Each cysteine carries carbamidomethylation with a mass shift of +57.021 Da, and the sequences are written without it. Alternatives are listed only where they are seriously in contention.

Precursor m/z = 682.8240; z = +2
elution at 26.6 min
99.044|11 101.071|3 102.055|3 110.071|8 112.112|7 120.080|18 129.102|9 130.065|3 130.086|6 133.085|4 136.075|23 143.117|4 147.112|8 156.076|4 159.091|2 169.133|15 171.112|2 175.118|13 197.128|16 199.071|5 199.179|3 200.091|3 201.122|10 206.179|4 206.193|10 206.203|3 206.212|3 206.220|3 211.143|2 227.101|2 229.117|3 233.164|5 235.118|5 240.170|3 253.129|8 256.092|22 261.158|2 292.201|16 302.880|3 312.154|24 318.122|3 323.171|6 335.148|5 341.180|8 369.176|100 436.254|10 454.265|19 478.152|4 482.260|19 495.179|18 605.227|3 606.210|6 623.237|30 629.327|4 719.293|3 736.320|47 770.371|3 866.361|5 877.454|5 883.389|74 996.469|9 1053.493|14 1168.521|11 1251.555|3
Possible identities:
1. [Delta:H(2)C(2)]-LGDGLFLQCCR (high, 90%)
PTMs: an acetaldehyde adduct on the N-terminus; Calculated monoisotopic mass: 1363.6377 Da; Matched intensity: 70%; Order not shown by the fragments: L1-G2
Interpreted peaks:
* 101.07 = imm Q
* 112.11 = a1
* 120.08 = imm F
* 143.12 = internal GL-CO
* 169.13 = a2
* 171.11 = internal GL
* 175.12 = y1
* 197.13 = b2
* 233.16 = internal LF-CO
* 261.16 = internal LF
* 312.15 = b3
* 318.12 = y2-NH3
* 335.15 = y2
* 341.18 = a4
* 369.18 = b4
* 454.27 = a5
* 478.15 = y3-NH3
* 482.26 = b5
* 495.18 = y3
* 605.23 = y4-H2O
* 606.21 = y4-NH3
* 623.24 = y4
* 629.33 = b6
* 719.29 = y5-NH3
* 736.32 = y5
* 866.36 = y6-NH3
* 883.39 = y6
* 996.47 = y7
* 1053.49 = y8
* 1168.52 = y9

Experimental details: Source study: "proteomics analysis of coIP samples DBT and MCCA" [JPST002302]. The origin of the sample is Mus musculus. Recorded for this sample: genotype: wild type; treatment: anti-MCCA antibody pull-down. Protease: trypsin. For these measurements the instrument was Q Exactive and fragmentation was done by HCD.